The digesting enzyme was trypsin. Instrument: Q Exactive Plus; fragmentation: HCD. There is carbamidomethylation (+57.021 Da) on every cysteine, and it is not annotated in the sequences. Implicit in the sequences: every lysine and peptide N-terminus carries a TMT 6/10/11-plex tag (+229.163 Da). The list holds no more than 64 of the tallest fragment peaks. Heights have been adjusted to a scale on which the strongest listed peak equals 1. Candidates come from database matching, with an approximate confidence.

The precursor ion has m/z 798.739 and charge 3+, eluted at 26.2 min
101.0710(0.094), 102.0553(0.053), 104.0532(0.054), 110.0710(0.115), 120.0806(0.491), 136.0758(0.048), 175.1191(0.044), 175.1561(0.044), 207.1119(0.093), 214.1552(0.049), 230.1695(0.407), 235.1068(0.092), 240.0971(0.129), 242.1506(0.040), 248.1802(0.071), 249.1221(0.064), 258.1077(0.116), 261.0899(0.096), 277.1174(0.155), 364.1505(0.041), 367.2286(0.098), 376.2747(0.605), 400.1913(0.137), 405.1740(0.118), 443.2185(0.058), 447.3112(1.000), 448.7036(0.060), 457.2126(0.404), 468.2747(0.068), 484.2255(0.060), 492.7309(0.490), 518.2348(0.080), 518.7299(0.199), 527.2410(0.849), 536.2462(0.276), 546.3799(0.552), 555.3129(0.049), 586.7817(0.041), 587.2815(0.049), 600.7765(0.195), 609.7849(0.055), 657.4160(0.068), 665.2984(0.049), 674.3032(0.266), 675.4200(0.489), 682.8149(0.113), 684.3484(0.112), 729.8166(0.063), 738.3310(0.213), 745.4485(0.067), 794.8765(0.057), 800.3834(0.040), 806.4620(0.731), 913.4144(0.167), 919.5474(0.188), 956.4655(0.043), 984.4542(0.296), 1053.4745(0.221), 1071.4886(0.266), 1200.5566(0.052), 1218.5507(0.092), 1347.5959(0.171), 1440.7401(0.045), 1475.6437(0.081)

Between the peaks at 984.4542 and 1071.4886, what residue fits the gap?
Delta = 87.0344; match: serine (S) (residue mass 87.0320).

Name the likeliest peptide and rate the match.
HTSEDNASFEQIMEVAK
Conf.: 99%

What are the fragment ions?
y1: 376.27
y2: 447.31
y3: 546.38
y4: 675.42
y5: 806.46
y6: 919.55
b1: 367.23
b2: 468.27
b4: 684.35
b5²⁺: 400.19
b6: 913.41
b6²⁺: 457.21
b7: 984.45
b7²⁺: 492.73
b8: 1071.49
b8²⁺: 536.25
b9: 1218.55
b9²⁺: 609.78
b10: 1347.60
b10²⁺: 674.30
b11: 1475.64
b11²⁺: 738.33
b12²⁺: 794.88
y4-H2O: 657.42
b6-NH3²⁺: 448.70
b8-H2O: 1053.47
b8-H2O²⁺: 527.24
b9-H2O²⁺: 600.78
b10-H2O²⁺: 665.30
b11-NH3²⁺: 729.82
a7: 956.47
internal SF-CO: 207.11
internal QI-CO: 214.16
internal SF: 235.11
internal EQ-H2O: 240.10
internal QI: 242.15
internal FE-CO: 249.12
internal EQ: 258.11
internal ME: 261.09
internal FE: 277.12
internal SFE: 364.15
internal FEQ: 405.17
imm. Q: 101.07
imm. E: 102.06
imm. M: 104.05
imm. H: 110.07
imm. F: 120.08
cleaved tag: 230.17

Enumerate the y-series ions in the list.
y1, y2, y3, y4, y5 and y6.

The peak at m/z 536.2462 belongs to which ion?
You are looking at b8²⁺ at m/z 536.2462, which corresponds to the first 8 residues (HTSEDNAS), charge 2+.

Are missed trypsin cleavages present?
No site was missed.